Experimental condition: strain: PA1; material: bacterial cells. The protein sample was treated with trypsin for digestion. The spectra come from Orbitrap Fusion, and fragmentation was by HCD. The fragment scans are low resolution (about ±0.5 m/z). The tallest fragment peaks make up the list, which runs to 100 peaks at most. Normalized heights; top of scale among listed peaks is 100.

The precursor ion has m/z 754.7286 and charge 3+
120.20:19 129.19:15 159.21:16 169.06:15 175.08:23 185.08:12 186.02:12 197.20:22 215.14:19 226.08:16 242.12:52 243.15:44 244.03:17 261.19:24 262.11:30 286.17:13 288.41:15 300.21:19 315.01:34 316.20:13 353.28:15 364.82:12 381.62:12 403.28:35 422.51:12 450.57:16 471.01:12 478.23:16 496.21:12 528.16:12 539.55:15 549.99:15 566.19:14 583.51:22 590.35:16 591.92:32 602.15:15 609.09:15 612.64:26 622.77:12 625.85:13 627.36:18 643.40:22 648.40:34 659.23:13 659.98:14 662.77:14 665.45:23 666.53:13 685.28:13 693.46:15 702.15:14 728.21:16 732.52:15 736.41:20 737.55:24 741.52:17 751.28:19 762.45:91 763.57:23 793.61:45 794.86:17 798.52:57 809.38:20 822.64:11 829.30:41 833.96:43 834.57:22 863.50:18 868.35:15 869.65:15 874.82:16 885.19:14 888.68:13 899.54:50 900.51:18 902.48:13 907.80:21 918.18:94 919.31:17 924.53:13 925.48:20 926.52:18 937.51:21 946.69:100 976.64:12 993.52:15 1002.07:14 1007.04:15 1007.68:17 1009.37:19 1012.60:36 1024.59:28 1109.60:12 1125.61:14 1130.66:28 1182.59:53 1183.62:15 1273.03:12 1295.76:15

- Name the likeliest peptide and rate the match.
  GALEGPAANWLGLLHPFDVER - high

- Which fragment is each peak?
  120.20 is imm. F; 129.19 is b2; 159.21 is imm. W; 175.08 is y1; 242.12 is b3; 286.17 is y2-18; 353.28 is b4-18; 403.28 is y3; 591.92 is y10^2; 648.40 is y11^2; 665.45 is y5; 666.53 is y5 isotope; 741.52 is y12^2; 751.28 is b15^2; 762.45 is y6; 763.57 is y6 isotope; 798.52 is y13^2; 833.96 is y14^2; 869.65 is y15^2; 899.54 is y7; 900.51 is y7 isotope; 918.18 is y16^2; 946.69 is y17^2; 1012.60 is y8; 1125.61 is y9; 1182.59 is y10; 1183.62 is y10 isotope; 1295.76 is y11

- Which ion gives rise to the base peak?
  The identity of the m/z 946.69 peak is y17^2: the last 17 residues (GPAANWLGLLHPFDVER), charge 2+.

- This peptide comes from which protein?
  Diguanylate cyclase (GGDEF domain)/phosphodiesterase (EAL domain) with PAS/PAC and GAF sensor domains (TK0001_3898, A0A2N9ATH2), residues 553 to 573 (other genes whose proteins hold it: 1).

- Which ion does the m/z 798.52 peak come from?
  What appears at m/z 798.52 is y13^2, namely the last 13 residues (NWLGLLHPFDVER), charge 2+.